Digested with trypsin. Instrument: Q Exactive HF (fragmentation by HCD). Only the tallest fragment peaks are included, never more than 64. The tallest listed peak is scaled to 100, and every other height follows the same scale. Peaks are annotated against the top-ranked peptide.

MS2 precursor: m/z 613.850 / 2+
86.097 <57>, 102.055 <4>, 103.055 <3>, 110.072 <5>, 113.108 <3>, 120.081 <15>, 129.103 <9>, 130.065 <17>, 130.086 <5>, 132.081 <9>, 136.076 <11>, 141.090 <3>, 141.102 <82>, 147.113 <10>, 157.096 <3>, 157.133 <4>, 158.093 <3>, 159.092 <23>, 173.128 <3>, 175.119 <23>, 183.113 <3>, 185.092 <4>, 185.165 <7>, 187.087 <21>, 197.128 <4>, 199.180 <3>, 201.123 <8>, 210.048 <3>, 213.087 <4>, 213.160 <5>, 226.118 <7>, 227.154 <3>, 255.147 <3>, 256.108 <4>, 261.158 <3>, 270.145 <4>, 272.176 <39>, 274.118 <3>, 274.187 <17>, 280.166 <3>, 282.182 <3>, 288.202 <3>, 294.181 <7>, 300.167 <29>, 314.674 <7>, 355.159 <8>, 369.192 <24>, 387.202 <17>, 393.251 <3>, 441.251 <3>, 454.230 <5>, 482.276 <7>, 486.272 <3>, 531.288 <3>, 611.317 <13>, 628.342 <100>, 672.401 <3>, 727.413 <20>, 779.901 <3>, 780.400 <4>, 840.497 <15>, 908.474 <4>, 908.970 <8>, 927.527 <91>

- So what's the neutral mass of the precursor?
  Using (m/z − 1.00728) × 2, the mass is 1225.685 Da.

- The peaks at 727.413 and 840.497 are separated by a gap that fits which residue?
  Measured gap 113.084 versus residue mass 113.084: a match to leucine or isoleucine (L/I).

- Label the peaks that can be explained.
  m/z 175.119: y1 +R
m/z 274.187: y2 +V
m/z 531.288: y4 +QE
m/z 628.342: y5 +P
m/z 314.674: y5^2
m/z 727.413: y6 +V
m/z 840.497: y7 +L
m/z 927.527: y8 +S
m/z 300.167: b2 +LW
m/z 387.202: b3 +S
m/z 158.093: y1-17
m/z 611.317: y5-17
m/z 369.192: b3-18
m/z 482.276: b4-18
m/z 272.176: a2
m/z 173.128: int SL-28
m/z 183.113: int SL-18
m/z 185.165: int LV-28
m/z 197.128: int VP
m/z 201.123: int SL
m/z 213.160: int LV
m/z 226.118: int PQ
m/z 256.108: int WS-18
m/z 274.118: int WS
m/z 355.159: int PQE
m/z 454.230: int VPQE
m/z 486.272: int WSLV
m/z 86.097: immonium L/I
m/z 102.055: immonium E
m/z 159.092: immonium W

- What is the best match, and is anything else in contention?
  LWSLVPQEVR
P(correct): 0.99

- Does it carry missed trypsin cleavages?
  Count: 0.

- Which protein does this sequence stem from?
  Large ribosomal subunit protein uL15 (rpl-27a, Q9BKU5, Caenorhabditis elegans), residues 78 to 87.